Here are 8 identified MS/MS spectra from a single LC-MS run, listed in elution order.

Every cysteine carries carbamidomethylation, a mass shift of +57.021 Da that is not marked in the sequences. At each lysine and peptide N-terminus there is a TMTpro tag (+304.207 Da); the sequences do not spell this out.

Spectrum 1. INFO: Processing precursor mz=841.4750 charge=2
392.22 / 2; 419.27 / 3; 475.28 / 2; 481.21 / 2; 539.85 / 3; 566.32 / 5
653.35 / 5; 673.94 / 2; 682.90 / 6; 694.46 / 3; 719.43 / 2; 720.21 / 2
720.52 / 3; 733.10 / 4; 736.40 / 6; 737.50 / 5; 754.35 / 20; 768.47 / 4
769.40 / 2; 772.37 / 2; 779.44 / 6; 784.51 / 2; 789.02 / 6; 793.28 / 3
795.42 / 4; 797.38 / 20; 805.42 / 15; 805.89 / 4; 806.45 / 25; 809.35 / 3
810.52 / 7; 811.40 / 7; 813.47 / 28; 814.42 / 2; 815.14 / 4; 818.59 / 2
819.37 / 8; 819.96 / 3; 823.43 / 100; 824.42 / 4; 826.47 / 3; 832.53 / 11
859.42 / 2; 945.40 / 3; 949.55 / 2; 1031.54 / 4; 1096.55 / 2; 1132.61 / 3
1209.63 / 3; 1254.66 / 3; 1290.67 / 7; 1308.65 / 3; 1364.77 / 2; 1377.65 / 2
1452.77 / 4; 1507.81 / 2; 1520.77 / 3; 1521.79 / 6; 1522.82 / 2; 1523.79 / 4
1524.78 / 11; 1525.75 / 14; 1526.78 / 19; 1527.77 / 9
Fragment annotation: 392.22 (b1), 754.35 (y8-18), 772.37 (y8), 809.35 (b6), 832.53 (precursor-18^2+), 1031.54 (y11), 1096.55 (b9), 1132.61 (y12), 1209.63 (b10), 1308.65 (b11), 1507.81 (b14)
Putative IDs:
- SGTTGTTSVIVAGAR, probability 90%
Molecular formula: C64[13C]7H125N19[15N]2O25; Theoretical neutral mass: 1680.9331 Da; Source protein: Probable acetyl-CoA acetyltransferase (KY5_5517, A0A291QGG5); Protein positions: 2-16; Residues whose order the peaks leave open: G2-T3, G5-T6, S8-V9, A12-A14

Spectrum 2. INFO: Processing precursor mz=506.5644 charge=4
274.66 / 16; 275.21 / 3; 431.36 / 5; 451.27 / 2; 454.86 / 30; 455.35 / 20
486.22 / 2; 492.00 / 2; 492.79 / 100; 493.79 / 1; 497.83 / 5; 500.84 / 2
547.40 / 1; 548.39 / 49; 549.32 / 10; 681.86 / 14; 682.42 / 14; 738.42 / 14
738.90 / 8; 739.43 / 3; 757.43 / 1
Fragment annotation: 274.66 (y2^2+), 497.83 (b4^2+), 548.39 (y2), 549.32 (y2 isotope), 681.86 (b8^2+), 738.42 (b9^2+)
Putative IDs:
- AEGKPEAALPK, probability 90%
Molecular formula: C73[13C]21H158N16[15N]6O25; Theoretical neutral mass: 2022.2295 Da; Source protein: Elongation factor Ts (tsf, A0A291QGI1); Protein positions: 219-229; Residues whose order the peaks leave open: A1-K4, P5-A8, P10-K11

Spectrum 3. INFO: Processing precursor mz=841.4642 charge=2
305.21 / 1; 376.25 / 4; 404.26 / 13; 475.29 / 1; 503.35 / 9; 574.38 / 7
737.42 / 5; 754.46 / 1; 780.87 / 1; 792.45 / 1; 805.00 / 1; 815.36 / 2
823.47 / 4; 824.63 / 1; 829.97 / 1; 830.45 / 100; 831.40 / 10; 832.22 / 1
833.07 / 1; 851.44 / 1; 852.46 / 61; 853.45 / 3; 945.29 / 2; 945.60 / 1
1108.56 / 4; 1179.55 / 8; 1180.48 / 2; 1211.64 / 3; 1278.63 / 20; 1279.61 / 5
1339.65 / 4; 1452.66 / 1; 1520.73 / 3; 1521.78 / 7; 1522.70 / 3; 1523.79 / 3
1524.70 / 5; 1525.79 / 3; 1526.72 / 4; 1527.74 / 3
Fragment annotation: 376.25 (a1), 404.26 (b1), 475.29 (a2), 503.35 (b2), 574.38 (b3), 737.42 (b4), 830.45 (y7), 831.40 (y7 isotope), 852.46 (b5), 853.45 (b5 isotope), 1108.56 (y9), 1179.55 (y10), 1180.48 (y10 isotope), 1211.64 (b8), 1278.63 (y11), 1279.61 (y11 isotope), 1339.65 (b9)
Putative IDs:
- VVAYDPYVQPAR, probability 99%
Molecular formula: C72[13C]7H121N17[15N]2O21; Theoretical neutral mass: 1680.9160 Da; Source protein: D-3-phosphoglycerate dehydrogenase (KY5_5674, A0A291QGG2); Protein positions: 172-183; Residues whose order the peaks leave open: P6-V8, P10-R12

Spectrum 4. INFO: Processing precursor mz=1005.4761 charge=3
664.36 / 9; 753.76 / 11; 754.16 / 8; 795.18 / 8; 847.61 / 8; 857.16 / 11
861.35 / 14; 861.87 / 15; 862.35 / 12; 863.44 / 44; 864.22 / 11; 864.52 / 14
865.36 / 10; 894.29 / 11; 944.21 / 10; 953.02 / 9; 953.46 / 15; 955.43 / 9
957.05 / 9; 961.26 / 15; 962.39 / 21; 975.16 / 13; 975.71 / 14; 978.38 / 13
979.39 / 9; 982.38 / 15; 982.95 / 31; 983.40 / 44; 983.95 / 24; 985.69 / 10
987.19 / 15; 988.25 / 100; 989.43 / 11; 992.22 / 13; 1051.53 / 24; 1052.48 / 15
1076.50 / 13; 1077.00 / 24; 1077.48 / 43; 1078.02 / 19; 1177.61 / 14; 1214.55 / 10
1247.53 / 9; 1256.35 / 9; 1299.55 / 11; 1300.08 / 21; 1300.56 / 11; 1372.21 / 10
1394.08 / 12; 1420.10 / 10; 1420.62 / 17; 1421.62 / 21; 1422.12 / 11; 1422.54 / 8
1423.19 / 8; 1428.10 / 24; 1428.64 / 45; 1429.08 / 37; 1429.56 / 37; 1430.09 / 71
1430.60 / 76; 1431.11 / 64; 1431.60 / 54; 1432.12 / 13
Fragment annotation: 861.35 (y15^2+), 863.44 (y8), 978.38 (y9), 979.39 (y9 isotope), 982.95 (y17^2+), 1051.53 (b7), 1052.48 (b7 isotope), 1076.50 (b16^2+), 1420.62 (b23^2+)
Putative IDs:
- LSSSQEDLESEELREDAETAGCVR, probability 90%
Molecular formula: C115[13C]7H201N33[15N]2O51S; Theoretical neutral mass: 3013.4107 Da; Source protein: DNA-binding protein (KY5_6005, A0A291QHU6); Protein positions: 5-28; Residues whose order the peaks leave open: L1-D7, L8-E9, S10-E15, A17-V23

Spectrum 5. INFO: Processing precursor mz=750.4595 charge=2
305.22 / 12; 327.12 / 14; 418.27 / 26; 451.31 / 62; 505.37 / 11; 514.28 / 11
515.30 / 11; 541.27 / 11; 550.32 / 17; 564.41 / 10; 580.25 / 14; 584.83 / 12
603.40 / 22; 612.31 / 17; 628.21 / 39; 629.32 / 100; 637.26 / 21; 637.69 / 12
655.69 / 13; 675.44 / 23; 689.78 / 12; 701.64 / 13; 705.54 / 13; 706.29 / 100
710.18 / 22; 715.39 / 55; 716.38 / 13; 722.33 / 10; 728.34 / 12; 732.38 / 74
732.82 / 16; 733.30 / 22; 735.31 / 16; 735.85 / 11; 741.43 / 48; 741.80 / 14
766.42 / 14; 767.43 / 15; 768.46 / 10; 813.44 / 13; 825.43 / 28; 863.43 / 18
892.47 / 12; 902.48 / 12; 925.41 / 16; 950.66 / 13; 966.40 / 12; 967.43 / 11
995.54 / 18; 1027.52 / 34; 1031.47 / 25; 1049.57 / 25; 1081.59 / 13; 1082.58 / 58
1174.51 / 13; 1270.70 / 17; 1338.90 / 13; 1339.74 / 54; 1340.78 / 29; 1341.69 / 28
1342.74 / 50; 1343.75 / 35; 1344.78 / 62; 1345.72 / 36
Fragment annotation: 418.27 (b1), 451.31 (y1), 505.37 (b2), 550.32 (y2), 637.26 (y3), 675.44 (b4), 732.38 (b5), 741.43 (precursor-18^2+), 768.46 (y4), 825.43 (y5), 863.43 (b6), 995.54 (y7), 1031.47 (b8-18), 1049.57 (b8), 1082.58 (y8)
Putative IDs:
- LSGLGMSVK, probability 99%
Molecular formula: C54[13C]14H120N12[15N]4O18S; Theoretical neutral mass: 1498.9038 Da; Source protein: Cholesterol esterase (KY5_5546, A0A291QGF0); Protein positions: 191-199; Residues whose order the peaks leave open: G3-L4

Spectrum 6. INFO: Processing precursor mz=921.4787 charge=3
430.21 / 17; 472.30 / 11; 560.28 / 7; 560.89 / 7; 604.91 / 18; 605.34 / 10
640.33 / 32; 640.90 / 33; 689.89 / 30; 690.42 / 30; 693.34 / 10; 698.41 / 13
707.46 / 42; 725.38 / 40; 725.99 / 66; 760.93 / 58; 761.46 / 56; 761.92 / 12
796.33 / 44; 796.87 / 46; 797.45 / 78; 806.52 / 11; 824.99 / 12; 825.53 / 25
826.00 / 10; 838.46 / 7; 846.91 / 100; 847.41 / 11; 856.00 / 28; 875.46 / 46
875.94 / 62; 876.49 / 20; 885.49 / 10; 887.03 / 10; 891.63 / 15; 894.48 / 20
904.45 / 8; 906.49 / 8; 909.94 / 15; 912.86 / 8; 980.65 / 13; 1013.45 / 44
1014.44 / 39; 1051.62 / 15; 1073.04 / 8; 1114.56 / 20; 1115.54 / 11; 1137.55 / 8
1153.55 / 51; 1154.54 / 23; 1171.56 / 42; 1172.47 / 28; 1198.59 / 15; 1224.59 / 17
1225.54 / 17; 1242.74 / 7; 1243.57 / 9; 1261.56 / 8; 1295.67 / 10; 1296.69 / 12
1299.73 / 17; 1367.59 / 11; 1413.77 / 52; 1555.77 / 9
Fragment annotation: 472.30 (y4), 604.91 (b9^2+), 693.34 (y14^2+), 698.41 (y6-18), 725.38 (b12^2+), 760.93 (b13^2+), 796.87 (b14^2+), 824.99 (b15^2+), 838.46 (a5), 875.94 (b16^2+), 1013.45 (y9), 1114.56 (y10), 1115.54 (y10 isotope), 1137.55 (b8), 1171.56 (y11), 1172.47 (y11 isotope), 1224.59 (y12-18), 1225.54 (y12-17), 1242.74 (y12), 1261.56 (b10-18), 1295.67 (y13-18)
Putative IDs:
- EM(ox)LATLTGAAVAAAGTPAEDEPISR, probability 90%
Molecular formula: C111[13C]7H197N29[15N]2O42S; Theoretical neutral mass: 2761.4129 Da; Source protein: Putative cellulose-binding protein (KY5_5514c, A0A291QFZ4); Protein positions: 279-303; Residues whose order the peaks leave open: E1-G8, A10-V11, P17-E21, P22-R25

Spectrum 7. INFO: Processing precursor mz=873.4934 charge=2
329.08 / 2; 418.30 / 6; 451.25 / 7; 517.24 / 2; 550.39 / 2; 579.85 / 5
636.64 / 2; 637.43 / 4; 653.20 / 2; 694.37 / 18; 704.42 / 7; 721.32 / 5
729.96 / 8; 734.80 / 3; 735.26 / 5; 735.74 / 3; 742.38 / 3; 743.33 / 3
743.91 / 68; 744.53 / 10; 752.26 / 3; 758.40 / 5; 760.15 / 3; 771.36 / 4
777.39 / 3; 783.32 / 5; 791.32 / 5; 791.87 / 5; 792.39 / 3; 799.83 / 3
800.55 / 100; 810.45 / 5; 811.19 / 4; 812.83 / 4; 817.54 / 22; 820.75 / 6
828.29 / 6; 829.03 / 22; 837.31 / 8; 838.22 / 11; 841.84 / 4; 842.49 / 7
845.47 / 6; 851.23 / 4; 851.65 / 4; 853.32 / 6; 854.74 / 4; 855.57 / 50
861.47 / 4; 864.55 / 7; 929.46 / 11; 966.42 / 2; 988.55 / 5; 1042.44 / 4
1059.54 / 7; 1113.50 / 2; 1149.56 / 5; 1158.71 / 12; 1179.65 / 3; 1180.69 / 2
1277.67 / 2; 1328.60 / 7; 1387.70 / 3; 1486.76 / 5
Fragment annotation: 418.30 (b1), 704.42 (b4), 758.40 (y8), 800.55 (b5-17), 817.54 (b5), 864.55 (precursor-18^2+), 929.46 (y10), 988.55 (b7), 1059.54 (b8), 1113.50 (y12), 1158.71 (b9), 1328.60 (y14), 1387.70 (b11), 1486.76 (b12)
Putative IDs:
- ISQAIGNAVNDVIGA, probability 99%
Molecular formula: C69[13C]7H129N19[15N]2O25; Theoretical neutral mass: 1744.9644 Da; Source protein: Integral membrane protein (KY5_5143, A0A291QEL5); Protein positions: 58-72; Residues whose order the peaks leave open: S2-Q3, G6-N7, N10-D11, I13-A15

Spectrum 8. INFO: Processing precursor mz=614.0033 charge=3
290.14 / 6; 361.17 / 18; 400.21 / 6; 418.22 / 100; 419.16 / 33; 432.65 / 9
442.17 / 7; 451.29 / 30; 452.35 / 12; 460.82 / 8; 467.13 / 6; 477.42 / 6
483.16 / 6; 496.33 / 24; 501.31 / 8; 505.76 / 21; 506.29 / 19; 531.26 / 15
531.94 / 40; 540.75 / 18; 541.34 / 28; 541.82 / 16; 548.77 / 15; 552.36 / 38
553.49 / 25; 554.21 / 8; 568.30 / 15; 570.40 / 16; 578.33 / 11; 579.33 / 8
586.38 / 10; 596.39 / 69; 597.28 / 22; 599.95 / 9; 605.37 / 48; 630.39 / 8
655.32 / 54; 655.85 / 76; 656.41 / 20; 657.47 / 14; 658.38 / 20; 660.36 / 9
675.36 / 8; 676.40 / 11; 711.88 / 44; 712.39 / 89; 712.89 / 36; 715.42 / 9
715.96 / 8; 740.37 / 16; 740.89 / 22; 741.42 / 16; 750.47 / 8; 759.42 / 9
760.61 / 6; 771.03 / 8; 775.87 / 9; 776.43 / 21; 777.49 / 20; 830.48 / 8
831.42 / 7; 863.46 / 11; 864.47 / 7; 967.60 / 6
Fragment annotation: 290.14 (y2), 361.17 (y3), 400.21 (y4-18), 418.22 (y4), 419.16 (y4 isotope), 501.31 (b2-18), 531.26 (y5), 541.34 (b7^2+), 630.39 (y6), 655.85 (b9^2+), 712.39 (b10^2+), 740.37 (b11^2+), 750.47 (b4), 759.42 (y7), 775.87 (b12^2+), 830.48 (y8), 863.46 (b5), 864.47 (b5 isotope)
Putative IDs:
- TLCALFAEVLGADR, probability 90%
Molecular formula: C75[13C]7H135N19[15N]2O24S; Theoretical neutral mass: 1838.9885 Da; Source protein: Siderophore biosynthesis non-ribosomal peptide synthetase modules, Bacillibactin synthetase component F (KY5_0912, A0A291Q2E3); Protein positions: 981-994; Residues whose order the peaks leave open: T1-A4, D13-R14

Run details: Sample origin: Streptomyces formicae. Sample details: material: whole-cell biomass; medium: SFM agar; time: 5 days growth. The protein sample was treated with trypsin for digestion. Measured on Orbitrap Eclipse (CID). Fragment tolerance: 0.5 m/z.